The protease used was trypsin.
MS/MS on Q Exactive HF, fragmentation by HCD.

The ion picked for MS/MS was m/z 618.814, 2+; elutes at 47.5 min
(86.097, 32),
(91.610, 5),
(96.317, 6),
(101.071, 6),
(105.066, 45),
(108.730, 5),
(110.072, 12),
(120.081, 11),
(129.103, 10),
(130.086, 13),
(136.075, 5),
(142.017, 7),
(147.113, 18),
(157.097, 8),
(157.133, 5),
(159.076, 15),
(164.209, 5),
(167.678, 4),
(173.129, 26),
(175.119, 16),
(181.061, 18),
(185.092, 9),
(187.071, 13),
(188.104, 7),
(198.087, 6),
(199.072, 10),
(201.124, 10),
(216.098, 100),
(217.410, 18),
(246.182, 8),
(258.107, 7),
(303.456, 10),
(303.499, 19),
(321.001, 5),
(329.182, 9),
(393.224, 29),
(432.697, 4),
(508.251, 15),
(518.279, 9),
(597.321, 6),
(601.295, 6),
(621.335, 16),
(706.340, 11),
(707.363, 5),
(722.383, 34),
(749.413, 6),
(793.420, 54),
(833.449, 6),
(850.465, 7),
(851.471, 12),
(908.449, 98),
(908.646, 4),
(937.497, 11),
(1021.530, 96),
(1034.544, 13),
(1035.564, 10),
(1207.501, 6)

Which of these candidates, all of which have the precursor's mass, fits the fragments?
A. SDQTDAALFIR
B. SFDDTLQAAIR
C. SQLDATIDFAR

SQLDATIDFAR, choice C. b and y ion matches: 2 for A, 1 for B and 10 for C.

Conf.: very strong, 99%
Interpreted peaks: {"y_1": 175.119, "y_3": 393.224, "y_4": 508.251, "y_5": 621.335, "y_6": 722.383, "y_7": 793.420, "y_8": 908.449, "y_9": 1021.530, "b_2": 216.098, "b_3": 329.182, "b_2-18": 198.087, "b_2-17": 199.072, "a_2": 188.104, "int. DA-28": 159.076, "int. DA": 187.071, "Imm-L/I": 86.097, "Imm-Q": 101.071, "Imm-F": 120.081}